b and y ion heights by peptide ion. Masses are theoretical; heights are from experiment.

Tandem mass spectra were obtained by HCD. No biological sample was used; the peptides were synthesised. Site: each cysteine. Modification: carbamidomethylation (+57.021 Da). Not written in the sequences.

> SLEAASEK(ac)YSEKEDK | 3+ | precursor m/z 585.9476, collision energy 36
pic 898.415 intensité 100 <y7>
pic 201.123 intensité 94 <b2>
pic 735.352 intensité 77 <y6>
pic 642.801 intensité 54 <y10(2+)>
pic 1068.521 intensité 51 <y8>
pic 262.140 intensité 39 <y2>
pic 147.113 intensité 35 <y1>
pic 678.320 intensité 33 <y11(2+)>
pic 519.277 intensité 30 <y4>
pic 1284.595 intensité 28 <y10>
pic 713.838 intensité 24 <y12(2+)>
pic 534.764 intensité 23 <y8(2+)>
pic 391.182 intensité 20 <y3>
pic 1197.563 intensité 20 <y9>
pic 648.320 intensité 16 <y5>
pic 1355.633 intensité 11 <y11>
pic 778.360 intensité 10 <y13(2+)>
pic 330.166 intensité 5 <b3>
pic 401.203 intensité 5 <b4>
pic 619.283 intensité 5 <b11(2+)>
pic 599.285 intensité 4 <y9(2+)>

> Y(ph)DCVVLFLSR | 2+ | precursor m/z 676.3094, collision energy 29
pic 734.456 intensité 100 <y6>
pic 635.388 intensité 81 <y5>
pic 522.303 intensité 53 <y4>
pic 519.095 intensité 43 <b3>
pic 833.524 intensité 38 <y7>
pic 375.235 intensité 30 <y3>
pic 262.151 intensité 19 <y2>
pic 993.555 intensité 18 <y8>
pic 359.064 intensité 13 <b2>
pic 618.163 intensité 11 <b4>
pic 717.231 intensité 9 <b5>
pic 497.281 intensité 7 <y8(2+)>
pic 175.119 intensité 5 <y1>
pic 830.315 intensité 3 <b6>
pic 1108.582 intensité 3 <y9>
pic 977.384 intensité 2 <b7>

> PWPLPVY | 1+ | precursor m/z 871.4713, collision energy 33
pic 284.139 intensité 100 <b2>
pic 378.202 intensité 94 <y3>
pic 381.192 intensité 34 <b3>
pic 588.339 intensité 25 <y5>
pic 494.276 intensité 21 <b4>
pic 774.419 intensité 9 <y6>
pic 491.286 intensité 6 <y4>
pic 281.150 intensité 4 <y2>
pic 591.329 intensité 3 <b5>
pic 690.397 intensité 3 <b6>

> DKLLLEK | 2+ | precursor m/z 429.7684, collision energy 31
pic 615.408 intensité 100 <y5>
pic 502.324 intensité 60 <y4>
pic 147.113 intensité 46 <y1>
pic 389.239 intensité 42 <y3>
pic 276.155 intensité 37 <y2>
pic 372.255 intensité 29 <y6(2+)>
pic 244.129 intensité 28 <b2>
pic 357.213 intensité 25 <b3>
pic 470.297 intensité 15 <b4>
pic 583.381 intensité 7 <b5>
pic 712.424 intensité 4 <b6>
pic 743.503 intensité 2 <y6>

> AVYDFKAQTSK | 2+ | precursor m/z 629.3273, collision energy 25
pic 544.275 intensité 100 <y9(2+)>
pic 1087.542 intensité 28 <y9>
pic 171.113 intensité 21 <b2>
pic 924.479 intensité 17 <y8>
pic 534.288 intensité 15 <y5>
pic 809.452 intensité 15 <y7>
pic 593.809 intensité 13 <y10(2+)>
pic 662.383 intensité 12 <y6>
pic 405.229 intensité 7 <y7(2+)>
pic 449.203 intensité 7 <b4>
pic 462.743 intensité 7 <y8(2+)>
pic 234.145 intensité 6 <y2>
pic 335.193 intensité 6 <y3>
pic 147.113 intensité 5 <y1>
pic 463.251 intensité 5 <y4>
pic 334.176 intensité 4 <b3>
pic 596.271 intensité 4 <b5>
pic 923.462 intensité 3 <b8>
pic 795.404 intensité 2 <b7>
pic 1024.510 intensité 2 <b9>
pic 724.366 intensité 1 <b6>
pic 1111.542 intensité 1 <b10>

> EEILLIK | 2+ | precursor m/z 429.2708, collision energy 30
pic 486.365 intensité 100 <y4>
pic 373.281 intensité 92 <y3>
pic 260.197 intensité 77 <y2>
pic 147.113 intensité 74 <y1>
pic 599.449 intensité 55 <y5>
pic 259.092 intensité 14 <b2>
pic 300.228 intensité 6 <y5(2+)>
pic 728.492 intensité 6 <y6>
pic 372.177 intensité 5 <b3>
pic 243.686 intensité 3 <y4(2+)>
pic 485.261 intensité 3 <b4>

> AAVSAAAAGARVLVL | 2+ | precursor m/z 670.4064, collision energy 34
pic 940.594 intensité 100 <y10>
pic 869.557 intensité 99 <y9>
pic 798.520 intensité 85 <y8>
pic 727.482 intensité 82 <y7>
pic 1098.663 intensité 71 <y12>
pic 1011.631 intensité 42 <y11>
pic 1109.643 intensité 34 <b13>
pic 143.081 intensité 31 <b2>
pic 242.150 intensité 29 <b3>
pic 231.170 intensité 26 <y2>
pic 996.559 intensité 22 <b12>
pic 329.182 intensité 21 <b4>
pic 400.219 intensité 20 <b5>
pic 471.256 intensité 19 <b6>
pic 670.461 intensité 18 <y6>
pic 449.249 intensité 17 <b11(2+)>
pic 897.490 intensité 14 <b11>
pic 599.424 intensité 12 <y5>
pic 542.293 intensité 9 <b7>
pic 132.102 intensité 6 <y1>
pic 1197.731 intensité 6 <y13>
pic 613.330 intensité 4 <b8>
pic 1208.711 intensité 4 <b14>
pic 498.783 intensité 2 <b12(2+)>

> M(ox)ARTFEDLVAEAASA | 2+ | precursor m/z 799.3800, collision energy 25
pic 640.303 intensité 100 <b11(2+)>
pic 675.822 intensité 66 <b12(2+)>
pic 575.782 intensité 57 <b10(2+)>
pic 540.263 intensité 50 <b9(2+)>
pic 1079.519 intensité 45 <b9>
pic 980.451 intensité 19 <b8>
pic 711.340 intensité 18 <b13(2+)>
pic 1150.556 intensité 18 <b10>
pic 490.729 intensité 16 <b8(2+)>
pic 1279.599 intensité 14 <b11>
pic 754.856 intensité 12 <b14(2+)>
pic 177.087 intensité 10 <y2>
pic 1350.636 intensité 9 <b12>
pic 519.241 intensité 8 <y6>
pic 319.161 intensité 6 <y4>
pic 867.367 intensité 6 <b7>
pic 448.204 intensité 5 <y5>
pic 248.124 intensité 4 <y3>
pic 1421.673 intensité 4 <b13>
pic 434.187 intensité 3 <b7(2+)>
pic 618.309 intensité 2 <y7>
pic 752.340 intensité 2 <b6>

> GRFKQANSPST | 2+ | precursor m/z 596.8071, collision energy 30
pic 304.150 intensité 100 <y3>
pic 889.464 intensité 69 <b8>
pic 537.278 intensité 39 <b10(2+)>
pic 802.432 intensité 35 <b7>
pic 391.182 intensité 24 <y4>
pic 445.236 intensité 22 <b8(2+)>
pic 493.762 intensité 20 <b9(2+)>
pic 489.293 intensité 11 <b4>
pic 617.352 intensité 10 <b5>
pic 688.389 intensité 10 <b6>
pic 207.098 intensité 9 <y2>

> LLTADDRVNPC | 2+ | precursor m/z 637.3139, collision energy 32
pic 276.101 intensité 100 <y2>
pic 1047.452 intensité 100 <y9>
pic 998.527 intensité 45 <b9>
pic 227.175 intensité 34 <b2>
pic 946.405 intensité 29 <y8>
pic 875.368 intensité 28 <y7>
pic 760.341 intensité 20 <y6>
pic 179.048 intensité 17 <y1>
pic 785.415 intensité 7 <b7>
pic 328.223 intensité 6 <b3>
pic 390.144 intensité 6 <y3>
pic 645.314 intensité 6 <y5>
pic 1160.536 intensité 6 <y10>
pic 884.484 intensité 4 <b8>
pic 580.772 intensité 3 <y10(2+)>
pic 629.314 intensité 2 <b6>

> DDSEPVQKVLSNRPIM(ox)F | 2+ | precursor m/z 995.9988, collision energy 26
pic 772.935 intensité 100 <y13(2+)>
pic 880.972 intensité 54 <y15(2+)>
pic 993.519 intensité 38 <y8>
pic 880.435 intensité 23 <y7>
pic 938.485 intensité 23 <y16(2+)>
pic 998.479 intensité 23 <b9>
pic 1092.587 intensité 23 <y9>
pic 913.459 intensité 15 <b16(2+)>
pic 1220.682 intensité 15 <y10>
pic 523.258 intensité 8 <y4>
pic 1111.563 intensité 8 <b10>

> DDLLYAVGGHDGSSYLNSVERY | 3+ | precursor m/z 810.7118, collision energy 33
pic 344.145 intensité 100 <b3>
pic 767.368 intensité 38 <y6>
pic 231.061 intensité 34 <b2>
pic 987.453 intensité 31 <y18(2+)>
pic 820.869 intensité 25 <y15(2+)>
pic 905.921 intensité 25 <y17(2+)>
pic 457.229 intensité 21 <b4>
pic 870.403 intensité 19 <y16(2+)>
pic 763.847 intensité 18 <y13(2+)>
pic 653.325 intensité 17 <y5>
pic 880.452 intensité 16 <y7>
pic 338.182 intensité 13 <y2>
pic 467.225 intensité 13 <y3>
pic 1274.601 intensité 11 <y11>
pic 566.293 intensité 9 <y4>
pic 792.358 intensité 7 <y14(2+)>
pic 1043.516 intensité 6 <y8>
pic 1043.995 intensité 6 <y19(2+)>
pic 1130.548 intensité 6 <y9>
pic 1389.628 intensité 6 <y12>
pic 182.081 intensité 5 <y1>
pic 620.293 intensité 5 <b5>
pic 691.330 intensité 4 <b6>
pic 1217.580 intensité 3 <y10>